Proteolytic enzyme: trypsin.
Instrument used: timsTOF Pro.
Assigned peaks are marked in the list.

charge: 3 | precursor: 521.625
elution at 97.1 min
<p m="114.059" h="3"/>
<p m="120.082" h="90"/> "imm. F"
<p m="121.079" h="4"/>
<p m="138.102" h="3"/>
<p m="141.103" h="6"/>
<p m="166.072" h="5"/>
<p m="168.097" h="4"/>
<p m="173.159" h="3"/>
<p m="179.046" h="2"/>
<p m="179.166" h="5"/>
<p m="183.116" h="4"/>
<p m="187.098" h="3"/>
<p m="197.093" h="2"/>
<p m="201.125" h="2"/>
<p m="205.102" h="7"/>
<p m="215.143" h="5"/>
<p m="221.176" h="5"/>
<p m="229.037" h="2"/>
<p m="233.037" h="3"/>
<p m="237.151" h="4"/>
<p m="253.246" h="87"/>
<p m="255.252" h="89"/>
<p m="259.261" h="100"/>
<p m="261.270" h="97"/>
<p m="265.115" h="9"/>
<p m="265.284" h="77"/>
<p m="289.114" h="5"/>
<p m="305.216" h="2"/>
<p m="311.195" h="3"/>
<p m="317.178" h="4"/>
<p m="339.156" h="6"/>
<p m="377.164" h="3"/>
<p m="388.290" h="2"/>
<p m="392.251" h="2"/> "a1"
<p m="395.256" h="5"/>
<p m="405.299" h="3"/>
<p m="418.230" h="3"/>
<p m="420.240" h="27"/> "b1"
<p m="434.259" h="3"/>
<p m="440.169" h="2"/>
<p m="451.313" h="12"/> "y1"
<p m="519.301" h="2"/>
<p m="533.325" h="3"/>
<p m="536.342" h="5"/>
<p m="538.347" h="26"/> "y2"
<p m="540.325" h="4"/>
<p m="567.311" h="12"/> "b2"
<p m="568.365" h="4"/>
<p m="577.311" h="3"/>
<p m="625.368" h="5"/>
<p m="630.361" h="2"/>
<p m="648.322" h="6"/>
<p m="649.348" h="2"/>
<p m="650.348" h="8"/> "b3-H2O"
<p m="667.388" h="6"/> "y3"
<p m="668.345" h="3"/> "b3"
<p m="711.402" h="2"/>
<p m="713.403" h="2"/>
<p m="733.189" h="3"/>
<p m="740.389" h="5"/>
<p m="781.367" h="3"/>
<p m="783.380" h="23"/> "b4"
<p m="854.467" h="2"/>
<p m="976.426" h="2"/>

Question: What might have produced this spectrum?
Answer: [+304.2071]-DFTDIESK[+304.2071] (99%)

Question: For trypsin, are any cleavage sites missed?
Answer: No.

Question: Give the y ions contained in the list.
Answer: y1, y2 and y3.

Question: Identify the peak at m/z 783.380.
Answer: You are looking at b4 at m/z 783.380, which corresponds to the first 4 residues (DFTD), charge 1+.